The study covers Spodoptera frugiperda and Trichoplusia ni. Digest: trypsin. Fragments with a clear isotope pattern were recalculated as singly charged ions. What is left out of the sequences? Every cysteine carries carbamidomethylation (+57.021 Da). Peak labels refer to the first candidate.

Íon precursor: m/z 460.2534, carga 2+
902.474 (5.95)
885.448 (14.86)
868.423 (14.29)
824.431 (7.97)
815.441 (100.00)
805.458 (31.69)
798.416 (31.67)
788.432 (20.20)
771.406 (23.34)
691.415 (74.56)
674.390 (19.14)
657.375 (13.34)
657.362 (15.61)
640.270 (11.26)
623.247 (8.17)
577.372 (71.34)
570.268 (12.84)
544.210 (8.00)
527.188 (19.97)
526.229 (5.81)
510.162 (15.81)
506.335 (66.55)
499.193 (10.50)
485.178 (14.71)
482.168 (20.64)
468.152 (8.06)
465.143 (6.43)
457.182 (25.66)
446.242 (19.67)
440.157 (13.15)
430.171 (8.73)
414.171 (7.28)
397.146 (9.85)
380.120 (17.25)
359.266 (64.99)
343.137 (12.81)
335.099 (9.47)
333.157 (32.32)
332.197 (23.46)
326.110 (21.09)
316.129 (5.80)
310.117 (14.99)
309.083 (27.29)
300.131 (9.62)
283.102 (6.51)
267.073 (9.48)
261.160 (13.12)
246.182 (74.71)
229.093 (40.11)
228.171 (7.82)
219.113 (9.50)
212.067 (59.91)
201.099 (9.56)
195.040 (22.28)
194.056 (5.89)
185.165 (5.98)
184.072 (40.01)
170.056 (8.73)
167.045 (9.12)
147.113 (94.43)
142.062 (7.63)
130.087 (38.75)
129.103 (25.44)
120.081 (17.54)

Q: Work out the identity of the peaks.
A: 120.08 = F immonium, 129.10 = y1-H2O, 130.09 = y1-NH3, 147.11 = y1, 201.10 = a2, 212.07 = b2-NH3, 219.11 = int AF, 228.17 = y2-H2O, 229.09 = b2, 246.18 = y2, 261.16 = int FL, 300.13 = int NNA, 326.11 = b3-NH3, 332.20 = int AFL, 333.16 = int NAF, 343.14 = b3, 359.27 = y3, 397.15 = b4-NH3, 414.17 = b4, 446.24 = int NAFL, 506.34 = y4, 577.37 = y5, 674.39 = y6-NH3, 691.42 = y6, 788.43 = y7-NH3, 805.46 = y7

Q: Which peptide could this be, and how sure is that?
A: NNNAFLVK (high, 99%)

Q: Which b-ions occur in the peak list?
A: b2, b3 and b4.

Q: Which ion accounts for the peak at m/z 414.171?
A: m/z: 414.171 | Ion: b4 | Description: the first 4 residues (NNNA), charge 1+

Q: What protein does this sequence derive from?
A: Large ribosomal subunit protein eL28 (RpL28, Q962T2, Spodoptera frugiperda), residues 12 to 19 (shared; other genes: 2).